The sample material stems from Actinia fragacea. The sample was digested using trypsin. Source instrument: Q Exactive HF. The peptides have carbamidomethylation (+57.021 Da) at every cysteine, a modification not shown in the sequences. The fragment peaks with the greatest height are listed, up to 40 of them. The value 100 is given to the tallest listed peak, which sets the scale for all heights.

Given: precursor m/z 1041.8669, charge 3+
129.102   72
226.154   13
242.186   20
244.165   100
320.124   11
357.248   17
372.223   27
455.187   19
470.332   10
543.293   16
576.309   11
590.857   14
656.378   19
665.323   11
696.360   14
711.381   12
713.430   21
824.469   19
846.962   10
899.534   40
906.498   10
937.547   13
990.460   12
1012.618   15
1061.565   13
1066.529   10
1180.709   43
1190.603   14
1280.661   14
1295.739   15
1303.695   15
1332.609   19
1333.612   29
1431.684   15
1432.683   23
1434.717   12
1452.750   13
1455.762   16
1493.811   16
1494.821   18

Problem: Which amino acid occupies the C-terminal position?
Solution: Lysine, i.e. K.

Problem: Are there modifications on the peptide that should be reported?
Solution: No modifications to list.

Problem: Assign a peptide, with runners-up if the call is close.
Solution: LKPGGNEPICTLTASECDPAIGCLVLIPK (confidence 99%)

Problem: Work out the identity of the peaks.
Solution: 129.102 y1-H2O+, 226.154 y2-H2O+, 242.186 b2+, 244.165 y2+, 357.248 y3+, 455.187 internal PGGNE, 470.332 y4+, 590.857 y11++, 696.360 b7+, 899.534 y8+, 906.498 b9+, 1012.618 y9+, 1066.529 b10+, 1180.709 y11+, 1280.661 b12+, 1295.739 y12+, 1452.750 b14+, 1455.762 y13+

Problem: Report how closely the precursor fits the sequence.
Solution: theoretical_mz=1041.8677; error=-0.8 ppm.

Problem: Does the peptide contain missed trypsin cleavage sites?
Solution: The peptide contains none.